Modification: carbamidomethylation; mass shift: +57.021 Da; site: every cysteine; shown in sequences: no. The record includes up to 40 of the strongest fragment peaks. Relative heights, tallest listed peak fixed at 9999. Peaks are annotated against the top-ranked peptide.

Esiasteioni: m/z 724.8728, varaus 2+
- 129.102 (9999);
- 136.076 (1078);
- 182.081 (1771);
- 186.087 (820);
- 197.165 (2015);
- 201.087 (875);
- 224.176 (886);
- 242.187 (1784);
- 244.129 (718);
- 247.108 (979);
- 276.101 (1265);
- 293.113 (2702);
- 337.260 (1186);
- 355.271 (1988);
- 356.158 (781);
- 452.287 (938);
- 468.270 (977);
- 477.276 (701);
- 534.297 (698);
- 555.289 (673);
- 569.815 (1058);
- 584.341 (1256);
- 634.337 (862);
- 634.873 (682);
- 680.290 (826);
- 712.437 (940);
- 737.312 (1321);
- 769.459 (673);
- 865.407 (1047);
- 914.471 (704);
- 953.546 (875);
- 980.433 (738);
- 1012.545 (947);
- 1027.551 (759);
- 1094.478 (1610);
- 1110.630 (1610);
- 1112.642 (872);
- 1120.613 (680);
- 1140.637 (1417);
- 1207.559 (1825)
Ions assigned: 182.081 -> y1 +Y; 680.290 -> y6; 737.312 -> y7 +G; 865.407 -> y8 +K; 980.433 -> y9 +D; 1094.478 -> y10 +N; 1207.559 -> y11 +I; 242.187 -> b2 +KL; 355.271 -> b3 +I; 584.341 -> b5 +ND; 712.437 -> b6 +K; 769.459 -> b7 +G; 953.546 -> b9 +PS; 477.276 -> b9++; 534.297 -> b10++ +N; 569.815 -> b11++ +A; 634.337 -> b12++ +E; 293.113 -> y2-H2O; 224.176 -> b2-H2O; 337.260 -> b3-H2O; 452.287 -> b4-NH3; 468.270 -> b9-H2O++; 1120.613 -> b11-H2O; 186.087 -> int. NA; 201.087 -> int. AE; 244.129 -> int. DK; 356.158 -> int. GPSN; 136.076 -> immonium Y
Peptide call: KLINDKGPSNAEY - confident
Theoretical neutral mass: 1447.7307 Da
Precursor error: +0.2 ppm
Intensity explained: 59%
Bond coverage: 10 of 12
Protein match: Protein LTV1 homolog (T23D8.3, O02327)
Observed mass: 1447.731 Da
Specificity: one end was not made by the enzyme

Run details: The sample analysed here came from Caenorhabditis elegans. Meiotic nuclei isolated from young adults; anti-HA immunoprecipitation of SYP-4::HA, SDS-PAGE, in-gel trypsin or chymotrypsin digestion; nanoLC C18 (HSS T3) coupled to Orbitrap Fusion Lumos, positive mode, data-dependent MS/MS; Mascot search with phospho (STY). The sample: strain: syp-4::ha(ie29); gfp::cosa-1(meIs8); genotype: HA-tagged SYP-4, GFP-tagged COSA-1; material: meiotic nuclei from germline; time: young adult (48 hours after L1); medium: peptone-enriched nematode growth medium with E. coli OP50; treatment: bait: anti-HA antibody (SYP-4::HA); extract: anti-HA immunoprecipitation, in-gel digestion. The protease here was chymotrypsin.